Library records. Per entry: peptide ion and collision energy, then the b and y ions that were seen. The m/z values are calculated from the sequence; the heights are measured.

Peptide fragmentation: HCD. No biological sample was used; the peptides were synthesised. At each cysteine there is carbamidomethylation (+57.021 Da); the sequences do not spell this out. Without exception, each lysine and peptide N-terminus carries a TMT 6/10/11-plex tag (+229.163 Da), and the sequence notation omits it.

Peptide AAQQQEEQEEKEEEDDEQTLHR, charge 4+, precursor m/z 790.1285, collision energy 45
	175.119:37 y1
	301.207:43 b1
	312.178:13 y2
	372.244:100 b2
	425.262:8 y3
	500.303:90 b3
	526.310:10 y4
	628.362:34 b4
	654.368:10 y5
	756.420:10 b5
	783.411:19 y6
	879.429:3 y12²⁺
	885.463:7 b6
	898.438:12 y7
	943.950:2 y13²⁺
	1008.471:2 y14²⁺
	1013.465:5 y8
	1014.505:4 b7
	1142.507:4 y9
	1271.550:3 y10
	1400.592:2 y11

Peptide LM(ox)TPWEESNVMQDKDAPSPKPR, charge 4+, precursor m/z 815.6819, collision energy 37
	175.119:7 y1
	272.172:7 y2
	343.254:16 b1
	363.745:5 y4²⁺
	407.261:1 y5²⁺
	455.787:9 y6²⁺
	485.301:12 y9³⁺
	490.290:5 b2
	491.306:100 y7²⁺
	548.819:2 y8²⁺
	566.330:1 y11³⁺
	591.337:11 b3
	610.010:2 y12³⁺
	643.033:2 y13³⁺
	681.047:2 y14³⁺
	688.390:1 b4
	710.058:2 y15³⁺
	726.482:5 y4
	727.448:18 y9²⁺
	784.962:7 y10²⁺
	813.514:2 y5
	848.991:10 y11²⁺
	874.469:9 b5
	910.567:12 y6
	914.511:13 y12²⁺
	964.045:3 y13²⁺
	981.604:19 y7
	1003.512:4 b6
	1021.067:4 y14²⁺
	1064.583:6 y15²⁺
	1096.631:4 y8
	1129.104:3 y16²⁺
	1132.555:2 b7
	1140.058:5 b15²⁺
	1193.625:4 y17²⁺
	1286.665:2 y18²⁺
	1335.192:2 y19²⁺

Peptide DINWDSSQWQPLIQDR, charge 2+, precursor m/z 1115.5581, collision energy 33
	175.119:54 y1
	290.146:4 y2
	345.197:100 b1
	418.204:17 y3
	458.281:36 b2
	531.289:7 y4
	572.324:37 b3
	741.425:54 y6
	758.403:13 b4
	869.484:12 y7
	873.430:55 b5
	960.462:18 b6
	1047.495:6 b7
	1055.563:15 y8
	1175.553:22 b8
	1357.686:37 y11
	1361.632:12 b9
	1472.713:13 y12
	1489.691:13 b10
	1658.792:6 y13

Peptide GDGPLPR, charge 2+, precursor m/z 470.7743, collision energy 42
	175.119:34 y1
	272.172:20 y2
	287.192:7 b1
	385.256:1 y3
	402.219:53 b2
	459.240:76 b3
	482.309:6 y4
	539.330:100 y5
	556.293:21 b4
	654.357:2 y6
	669.377:25 b5

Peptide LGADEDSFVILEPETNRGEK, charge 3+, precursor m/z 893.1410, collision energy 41
	343.254:63 b1
	359.724:6 y4²⁺
	376.276:52 y1
	400.276:40 b2
	416.746:5 y5²⁺
	467.269:27 y6²⁺
	471.313:30 b3
	505.318:12 y2
	562.340:49 y3
	580.317:100 y8²⁺
	586.340:99 b4
	644.838:5 y9²⁺
	715.382:24 b5
	718.441:6 y4
	757.922:10 y11²⁺
	807.457:3 y12²⁺
	830.409:90 b6
	917.441:77 b7
	924.507:4 y14²⁺
	933.531:13 y6
	1062.574:5 y7
	1064.510:63 b8
	1159.627:67 y8
	1163.578:40 b9
	1276.662:15 b10
	1288.669:16 y9
	1389.746:3 b11
	1401.754:17 y10
	1514.838:9 y11
	1518.789:4 b12

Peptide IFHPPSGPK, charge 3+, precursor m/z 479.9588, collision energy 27
	314.194:6 b3²⁺
	343.254:2 b1
	357.721:9 y5²⁺
	362.721:2 b4²⁺
	376.276:2 y1
	406.247:100 y6²⁺
	454.763:3 b6²⁺
	473.328:3 y2
	483.274:2 b7²⁺
	490.323:10 b2
	530.350:3 y3
	617.382:5 y4
	627.382:36 b3
	714.435:9 y5
	811.488:1 y6

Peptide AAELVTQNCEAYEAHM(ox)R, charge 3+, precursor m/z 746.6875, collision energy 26
	175.119:9 y1
	322.154:8 y2
	411.682:8 y6²⁺
	447.200:8 y7²⁺
	459.213:15 y3
	501.287:8 b3
	530.250:25 y4
	591.737:21 y9²⁺
	614.371:49 b4
	648.758:26 y10²⁺
	659.293:21 y5
	713.440:100 b5
	763.312:11 y12²⁺
	814.487:43 b6
	822.356:43 y6
	893.393:34 y7
	942.546:34 b7
	1022.436:15 y8
	1056.589:9 b8
	1182.467:9 y9
	1296.510:15 y10
	1416.699:9 b11

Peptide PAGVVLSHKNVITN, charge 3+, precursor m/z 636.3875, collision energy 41
	133.061:14 y1
	234.108:13 y2
	398.260:8 b2
	446.261:2 y4
	455.282:42 b3
	495.800:9 b8²⁺
	554.350:100 b4
	627.872:1 y9²⁺
	653.418:87 b5
	674.429:5 b9²⁺
	731.451:13 b10²⁺
	766.502:26 b6
	780.985:3 b11²⁺
	837.527:1 b12²⁺
	853.534:23 b7
	917.562:4 y6
	990.593:2 b8
	1141.653:1 y8

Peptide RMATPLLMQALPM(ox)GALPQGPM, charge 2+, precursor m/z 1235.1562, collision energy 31
	247.111:11 y2
	304.133:14 y3
	386.271:4 b1
	432.191:4 y4
	517.312:1 b2
	529.244:100 y5
	588.349:2 b3
	642.328:13 y6
	671.880:6 b10²⁺
	689.397:8 b4
	728.422:10 b11²⁺
	850.467:2 b13²⁺
	878.977:4 b14²⁺
	899.533:3 b6
	914.496:14 b15²⁺
	971.038:17 b16²⁺
	1012.617:5 b7
	1014.475:18 y10
	1019.564:1 b17²⁺
	1083.594:6 b18²⁺
	1112.104:3 b19²⁺
	1127.559:1 y11
	1143.658:5 b8
	1271.717:4 b9
	1342.754:4 b10
	1455.838:15 b11
	1941.068:2 b16

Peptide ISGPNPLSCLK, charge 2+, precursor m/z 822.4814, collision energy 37
	343.254:94 b1
	376.276:65 y1
	430.286:51 b2
	473.783:7 y6²⁺
	487.308:46 b3
	489.360:31 y2
	584.361:5 b4
	649.390:37 y3
	651.358:2 y10²⁺
	698.403:83 b5
	736.422:70 y4
	795.456:10 b6
	849.507:10 y5
	908.540:26 b7
	946.559:100 y6
	995.572:13 b8
	1060.602:9 y7
	1155.603:12 b9
	1157.655:25 y8
	1214.677:29 y9
	1268.687:10 b10
	1301.708:61 y10

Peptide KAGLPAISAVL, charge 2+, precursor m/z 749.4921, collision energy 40
	132.102:2 y1
	231.170:11 y2
	463.315:16 b5²⁺
	498.834:100 b6²⁺
	555.376:38 b7²⁺
	587.428:8 b1
	598.892:38 b8²⁺
	634.411:4 b9²⁺
	658.465:4 b2
	683.945:2 b10²⁺
	715.487:13 b3
	828.571:29 b4
	925.624:2 b5
	996.661:10 b6
	1109.745:2 b7

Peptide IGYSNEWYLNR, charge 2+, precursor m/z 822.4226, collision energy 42
	175.119:100 y1
	289.162:24 y2
	343.254:54 b1
	400.276:51 b2
	402.246:16 y3
	563.339:36 b3
	565.309:17 y4
	650.371:25 b4
	751.389:38 y5
	764.414:46 b5
	880.431:8 y6
	893.457:86 b6
	994.474:6 y7
	1079.536:17 b7
	1081.506:8 y8
	1244.569:4 y9
	1301.591:16 y10

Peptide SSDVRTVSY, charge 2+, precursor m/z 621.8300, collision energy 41
	182.081:10 y1
	269.113:11 y2
	317.202:6 b1
	387.719:8 b5²⁺
	404.234:6 b2
	438.243:3 b6²⁺
	487.777:2 b7²⁺
	519.261:100 b3
	531.293:5 b8²⁺
	618.330:16 b4
	625.330:3 y5
	724.399:64 y6
	839.426:1 y7
	926.458:5 y8

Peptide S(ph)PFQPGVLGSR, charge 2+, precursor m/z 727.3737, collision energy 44
	175.119:95 y1
	262.151:22 y2
	319.172:27 y3
	397.169:54 b1
	432.257:27 y4
	531.325:8 y5
	588.346:13 y6
	641.290:9 b3
	685.399:100 y7
	769.348:12 b4
	813.458:11 y8
	923.423:2 b6
	960.526:13 y9
	1057.579:50 y10